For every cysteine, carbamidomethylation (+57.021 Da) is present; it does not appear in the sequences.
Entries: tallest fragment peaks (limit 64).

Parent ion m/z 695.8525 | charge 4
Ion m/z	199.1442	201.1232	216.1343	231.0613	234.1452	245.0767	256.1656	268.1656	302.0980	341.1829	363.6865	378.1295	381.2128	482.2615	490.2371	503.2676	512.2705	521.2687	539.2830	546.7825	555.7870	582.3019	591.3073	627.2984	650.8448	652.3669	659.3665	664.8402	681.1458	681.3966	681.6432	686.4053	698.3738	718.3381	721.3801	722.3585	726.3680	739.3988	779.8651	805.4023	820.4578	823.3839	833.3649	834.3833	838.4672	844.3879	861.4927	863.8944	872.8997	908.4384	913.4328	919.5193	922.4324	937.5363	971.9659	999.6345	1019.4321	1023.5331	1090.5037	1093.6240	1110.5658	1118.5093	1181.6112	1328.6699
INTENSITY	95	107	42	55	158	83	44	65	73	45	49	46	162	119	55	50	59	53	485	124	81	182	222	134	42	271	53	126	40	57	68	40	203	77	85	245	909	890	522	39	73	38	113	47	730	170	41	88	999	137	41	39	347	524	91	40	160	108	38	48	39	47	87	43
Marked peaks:
y2	234.1452
y3	381.2128
y4	482.2615
y5	539.2830
y6	652.3669
y7	739.3988
y8	838.4672
y9	937.5363
y11	1093.6240
b4	490.2371
b5	627.2984
b6	726.3680
b6++	363.6865
b9	1023.5331
b9++	512.2705
b10	1110.5658
b10++	555.7870
b11	1181.6112
b11++	591.3073
b12	1328.6699
b12++	664.8402
b13++	722.3585
b14++	779.8651
b15++	844.3879
b16++	872.8997
b17++	922.4324
b18++	971.9659
y2-H2O	216.1343
y5-H2O	521.2687
y7-H2O	721.3801
y8-H2O	820.4578
y9-H2O	919.5193
b7-H2O	805.4023
b9-H2O++	503.2676
b10-H2O++	546.7825
b11-H2O++	582.3019
b16-H2O++	863.8944
b17-H2O++	913.4328
a6	698.3738
int(VV)	199.1442
int(SL)	201.1232
int(DD)	231.0613
int(DE)	245.0767
int(GVV)	256.1656
int(DEG)	302.0980
int(FDD)	378.1295
First choice: FRGEHVPSLSAFDDEGVVVSLGTFSK
Assignment confidence: 0.99
Theoretical neutral mass: 2779.3817 Da
Precursor mass error: -0.3 ppm
Matched intensity: 89%
Backbone bonds with an ion: 19 of 25
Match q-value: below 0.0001
Source protein: Aminotransferase, class I and II family protein (MXAN_0212, Q1DFS9)
Location: 223-248
Taxon: Myxococcus xanthus
Measured neutral mass: 2779.381 Da

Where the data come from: The origin of the sample is Myxococcus xanthus DK 1622. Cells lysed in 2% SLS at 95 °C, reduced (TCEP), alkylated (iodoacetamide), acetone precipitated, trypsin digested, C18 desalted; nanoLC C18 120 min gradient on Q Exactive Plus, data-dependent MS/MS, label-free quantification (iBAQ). Enzyme used for proteolysis: trypsin.